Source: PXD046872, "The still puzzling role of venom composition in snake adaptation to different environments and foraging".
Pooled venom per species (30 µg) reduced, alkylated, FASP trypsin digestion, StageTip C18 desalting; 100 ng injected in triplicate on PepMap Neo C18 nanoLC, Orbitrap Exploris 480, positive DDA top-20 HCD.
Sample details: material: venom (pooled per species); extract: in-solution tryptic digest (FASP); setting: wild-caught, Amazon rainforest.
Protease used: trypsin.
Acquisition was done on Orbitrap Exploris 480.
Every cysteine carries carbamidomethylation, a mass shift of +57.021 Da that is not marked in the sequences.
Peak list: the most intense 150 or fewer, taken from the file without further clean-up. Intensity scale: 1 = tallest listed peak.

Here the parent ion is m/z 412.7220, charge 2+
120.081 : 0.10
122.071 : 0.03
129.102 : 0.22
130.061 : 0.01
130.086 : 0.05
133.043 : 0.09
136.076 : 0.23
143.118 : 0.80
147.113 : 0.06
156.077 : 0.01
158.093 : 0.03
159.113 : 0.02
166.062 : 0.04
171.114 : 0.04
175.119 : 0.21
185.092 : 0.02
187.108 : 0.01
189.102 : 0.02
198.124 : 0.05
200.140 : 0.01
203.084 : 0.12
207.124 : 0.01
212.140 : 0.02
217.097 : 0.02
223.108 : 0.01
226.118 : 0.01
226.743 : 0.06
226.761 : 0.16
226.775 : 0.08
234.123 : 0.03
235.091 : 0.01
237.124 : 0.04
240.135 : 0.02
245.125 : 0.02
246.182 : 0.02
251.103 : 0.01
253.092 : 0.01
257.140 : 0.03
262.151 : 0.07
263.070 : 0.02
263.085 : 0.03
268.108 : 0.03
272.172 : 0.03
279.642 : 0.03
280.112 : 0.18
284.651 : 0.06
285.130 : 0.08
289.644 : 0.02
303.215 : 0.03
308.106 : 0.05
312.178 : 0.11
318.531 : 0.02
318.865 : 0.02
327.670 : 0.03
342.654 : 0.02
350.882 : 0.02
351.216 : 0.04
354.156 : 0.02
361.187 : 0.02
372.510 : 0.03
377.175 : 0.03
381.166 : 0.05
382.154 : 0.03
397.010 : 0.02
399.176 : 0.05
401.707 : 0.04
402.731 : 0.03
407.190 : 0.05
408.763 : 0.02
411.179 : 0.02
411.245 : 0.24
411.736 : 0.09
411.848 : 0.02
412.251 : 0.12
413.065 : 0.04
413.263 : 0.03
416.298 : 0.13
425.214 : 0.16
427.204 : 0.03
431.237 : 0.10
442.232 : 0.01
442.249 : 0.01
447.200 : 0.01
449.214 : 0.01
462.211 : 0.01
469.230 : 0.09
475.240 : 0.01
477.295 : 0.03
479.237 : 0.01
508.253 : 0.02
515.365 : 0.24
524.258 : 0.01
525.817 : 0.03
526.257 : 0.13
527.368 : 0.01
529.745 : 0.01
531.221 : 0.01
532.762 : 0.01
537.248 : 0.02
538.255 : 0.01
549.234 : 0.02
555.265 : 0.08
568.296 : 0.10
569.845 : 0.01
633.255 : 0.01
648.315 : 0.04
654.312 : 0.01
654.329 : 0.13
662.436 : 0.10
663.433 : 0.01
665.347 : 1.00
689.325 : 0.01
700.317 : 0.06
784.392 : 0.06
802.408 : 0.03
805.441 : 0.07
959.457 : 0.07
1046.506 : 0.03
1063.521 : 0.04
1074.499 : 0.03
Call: GIVQDHR - more likely than not
Fragment ions:
ion	m/z
a2	143.118
y1	175.119
y5	654.329
y2	312.178
y4	555.265
b2	171.114
y1-NH3	158.093
y3	427.204
y5++	327.670
y4-H2O	537.248
y4-H2O isotope	538.255